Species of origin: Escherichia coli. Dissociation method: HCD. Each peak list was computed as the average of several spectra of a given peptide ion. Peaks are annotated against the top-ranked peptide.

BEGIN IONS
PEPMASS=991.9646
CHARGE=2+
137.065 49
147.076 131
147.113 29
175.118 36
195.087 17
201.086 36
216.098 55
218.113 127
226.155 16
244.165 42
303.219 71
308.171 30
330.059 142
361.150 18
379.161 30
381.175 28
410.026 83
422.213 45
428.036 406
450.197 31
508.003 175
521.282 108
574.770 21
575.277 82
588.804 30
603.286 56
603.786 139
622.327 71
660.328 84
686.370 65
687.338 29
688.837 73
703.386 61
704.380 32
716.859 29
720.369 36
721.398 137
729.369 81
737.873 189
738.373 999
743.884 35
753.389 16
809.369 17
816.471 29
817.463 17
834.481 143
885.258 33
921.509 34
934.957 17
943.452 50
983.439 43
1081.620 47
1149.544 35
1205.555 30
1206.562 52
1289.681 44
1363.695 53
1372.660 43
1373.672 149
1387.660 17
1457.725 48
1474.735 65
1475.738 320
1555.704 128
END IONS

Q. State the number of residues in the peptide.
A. 18 residues long.

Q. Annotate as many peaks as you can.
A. {"147.076": "y1", "218.113": "y2", "381.175": "y3", "308.171": "b3", "422.213": "b4", "521.282": "b5", "622.327": "b6", "721.398": "b7", "834.481": "b8", "921.509": "b9", "1387.660": "b13", "201.086": "y2-17", "703.386": "b7-18", "816.471": "b8-18", "817.463": "b8-17", "588.804": "b12-98^2", "1289.681": "b13-98", "361.150": "int NTY-18", "379.161": "int NTY", "450.197": "int NTYA", "704.380": "b7-18 M+1"}

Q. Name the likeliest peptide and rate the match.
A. LGHNVTVISES(ph)GINTYAQ (prob. 85%); else LGHNVTVIS(ph)ESGINTYAQ (prob. 10%)

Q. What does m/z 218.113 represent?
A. The ion at m/z 218.113 is y2, corresponding to the last 2 residues (AQ), charge 1+.

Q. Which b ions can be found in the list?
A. b3, b4, b5, b6, b7, b8, b9 and b13.